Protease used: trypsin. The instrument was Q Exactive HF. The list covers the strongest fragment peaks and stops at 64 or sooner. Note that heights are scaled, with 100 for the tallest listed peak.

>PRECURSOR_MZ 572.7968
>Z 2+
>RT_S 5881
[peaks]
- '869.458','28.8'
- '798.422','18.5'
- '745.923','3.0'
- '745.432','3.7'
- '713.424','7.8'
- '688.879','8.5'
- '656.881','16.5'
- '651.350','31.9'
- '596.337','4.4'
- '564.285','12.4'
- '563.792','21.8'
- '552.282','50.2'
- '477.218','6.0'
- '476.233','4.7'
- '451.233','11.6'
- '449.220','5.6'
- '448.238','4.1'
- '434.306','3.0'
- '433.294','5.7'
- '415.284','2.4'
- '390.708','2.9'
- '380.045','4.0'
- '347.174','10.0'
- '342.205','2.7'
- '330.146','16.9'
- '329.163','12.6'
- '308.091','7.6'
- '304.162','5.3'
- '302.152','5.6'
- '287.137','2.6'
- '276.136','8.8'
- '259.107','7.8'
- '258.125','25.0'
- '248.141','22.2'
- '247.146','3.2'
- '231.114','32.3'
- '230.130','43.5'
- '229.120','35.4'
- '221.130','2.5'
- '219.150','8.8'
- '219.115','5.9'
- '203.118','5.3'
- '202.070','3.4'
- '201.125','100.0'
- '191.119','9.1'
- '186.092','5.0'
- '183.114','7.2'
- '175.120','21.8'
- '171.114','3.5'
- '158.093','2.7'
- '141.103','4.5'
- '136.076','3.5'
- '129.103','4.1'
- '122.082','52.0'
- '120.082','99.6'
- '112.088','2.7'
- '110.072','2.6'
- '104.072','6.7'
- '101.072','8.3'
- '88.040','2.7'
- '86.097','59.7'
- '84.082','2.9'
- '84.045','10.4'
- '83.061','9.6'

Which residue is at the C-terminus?
The residue is arginine (R).

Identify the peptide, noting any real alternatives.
{"QFAFVTFER": 0.99}

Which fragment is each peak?
int VT	201.125
immonium F	120.082
y4	552.282
y5	651.350
y7	869.458
b2-18	258.125
a2	248.141
y1	175.120
p-18(2+)	563.792
y6	798.422
b3-17	330.146
b3-18	329.163
p-17(2+)	564.285
y3	451.233
immonium E-18	84.045
b3	347.174
int FA-28	191.119
int FV-28	219.150
b2	276.136
a1	101.072
b2-17	259.107
int VT-18	183.114
b4-17	477.218
int FA	219.115
y2	304.162
b4-18	476.233
int FV	247.146
y6-18(2+)	390.708
immonium R-17	112.088
y1-17	158.093
y2-17	287.137